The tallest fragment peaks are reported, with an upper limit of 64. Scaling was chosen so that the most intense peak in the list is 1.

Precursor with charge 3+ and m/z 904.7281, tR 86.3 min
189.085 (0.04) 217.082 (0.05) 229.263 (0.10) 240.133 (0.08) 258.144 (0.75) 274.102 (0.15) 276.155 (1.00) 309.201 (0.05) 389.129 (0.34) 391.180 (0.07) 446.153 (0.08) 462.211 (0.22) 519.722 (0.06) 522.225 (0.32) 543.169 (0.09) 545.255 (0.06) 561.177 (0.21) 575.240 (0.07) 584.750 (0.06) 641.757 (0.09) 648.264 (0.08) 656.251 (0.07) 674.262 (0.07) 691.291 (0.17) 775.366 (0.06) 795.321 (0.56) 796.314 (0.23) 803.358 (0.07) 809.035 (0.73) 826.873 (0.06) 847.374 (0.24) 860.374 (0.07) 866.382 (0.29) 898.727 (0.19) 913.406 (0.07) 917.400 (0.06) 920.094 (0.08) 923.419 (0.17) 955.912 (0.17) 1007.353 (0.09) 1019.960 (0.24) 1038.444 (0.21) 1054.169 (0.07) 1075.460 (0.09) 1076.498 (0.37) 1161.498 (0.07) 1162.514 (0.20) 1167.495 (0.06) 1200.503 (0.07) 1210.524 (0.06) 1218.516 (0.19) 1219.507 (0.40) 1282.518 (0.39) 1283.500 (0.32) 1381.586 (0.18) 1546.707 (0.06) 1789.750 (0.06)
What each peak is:
* 276.155 = y2
* 391.180 = y3
* 522.225 = y4
* 795.321 = y7
* 923.419 = y8
* 462.211 = y8++
* 1038.444 = y9
* 519.722 = y9++
* 1167.495 = y10
* 1282.518 = y11
* 641.757 = y11++
* 1381.586 = y12
* 691.291 = y12++
* 826.873 = y15++
* 955.912 = y17++
* 1019.960 = y18++
* 1076.498 = y19++
* 1162.514 = y21++
* 809.035 = y22+++
* 847.374 = y23+++
* 866.382 = y24+++
* 389.129 = b4
* 446.153 = b5
* 561.177 = b6
* 674.262 = b7
* 1218.516 = b12
* 1789.750 = b17
* 1161.498 = b22++
* 258.144 = y2-H2O
* 575.240 = y10-H2O++
* 543.169 = b6-H2O
* 656.251 = b7-H2O
* 913.406 = b9-H2O
* 1200.503 = b12-H2O
* 1210.524 = b23-NH3++
* 898.727 = parent-H2O+++
* 189.085 = N[Deamidated]T-CO internal
* 217.082 = N[Deamidated]T internal
* 274.102 = GN[Deamidated]T internal
Candidates:
1. DGN[Deamidated]TGDIKEEGTLVDEDKGTDMDEK, 90%
Modified residues: deamidation on N3
Molecular formula: C108H174N28O51S
Calculated mass: 2711.1603 Da
Error: +0.8 ppm
Matched intensity: 81%
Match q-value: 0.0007
Measured neutral mass: 2711.162 Da

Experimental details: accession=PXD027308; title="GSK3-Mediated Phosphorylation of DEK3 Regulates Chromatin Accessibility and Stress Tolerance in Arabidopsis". Source organism: Arabidopsis thaliana. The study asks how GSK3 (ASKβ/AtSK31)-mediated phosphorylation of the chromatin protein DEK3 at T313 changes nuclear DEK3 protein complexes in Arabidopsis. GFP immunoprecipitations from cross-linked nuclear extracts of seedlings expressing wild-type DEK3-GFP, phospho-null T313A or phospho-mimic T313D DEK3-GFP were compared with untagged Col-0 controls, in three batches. Sample conditions: material: seedling nuclei; time: 10 days old; genotype: DEK3 T313A-GFP (phospho-null); treatment: GFP immunoprecipitation; extract: anti-GFP pull-down of cross-linked nuclear extract. enzyme=trypsin. How were the spectra acquired? On Q Exactive, using HCD.